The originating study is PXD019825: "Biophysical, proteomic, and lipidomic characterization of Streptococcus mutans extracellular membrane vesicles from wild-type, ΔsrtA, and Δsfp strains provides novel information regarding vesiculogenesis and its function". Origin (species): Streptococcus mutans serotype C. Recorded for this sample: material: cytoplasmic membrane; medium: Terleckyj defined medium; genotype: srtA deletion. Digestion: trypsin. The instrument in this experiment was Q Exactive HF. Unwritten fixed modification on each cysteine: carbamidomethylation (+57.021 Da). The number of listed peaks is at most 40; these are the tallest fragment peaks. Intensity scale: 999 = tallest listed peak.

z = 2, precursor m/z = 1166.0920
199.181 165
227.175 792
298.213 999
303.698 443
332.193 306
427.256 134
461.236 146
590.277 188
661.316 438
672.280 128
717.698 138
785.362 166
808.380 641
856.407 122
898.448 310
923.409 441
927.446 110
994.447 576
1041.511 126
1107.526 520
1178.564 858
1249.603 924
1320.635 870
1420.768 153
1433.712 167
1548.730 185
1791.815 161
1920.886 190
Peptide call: ILAIEDQDLAAALADFAEEQGK
Estimated confidence: confident
Calculated mass: 2330.1642 Da | Precursor error: +2.3 ppm | Bond coverage: 17 of 21 | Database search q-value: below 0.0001 | From protein: N5-carboxyaminoimidazole ribonucleotide mutase (purE, A0AAX1K792) | Location: 135-156 | Neutral mass: 2330.169 Da
What each peak is:
- 199.181: a2
- 227.175: b2
- 298.213: b3
- 332.193: y3
- 427.256: LAIE internal
- 461.236: y4
- 590.277: y5
- 661.316: y6
- 808.380: y7
- 898.448: b8
- 923.409: y8
- 994.447: y9
- 1107.526: y10
- 1178.564: y11
- 1249.603: y12
- 1320.635: y13
- 1433.712: y14
- 1548.730: y15
- 1791.815: y17
- 1920.886: y18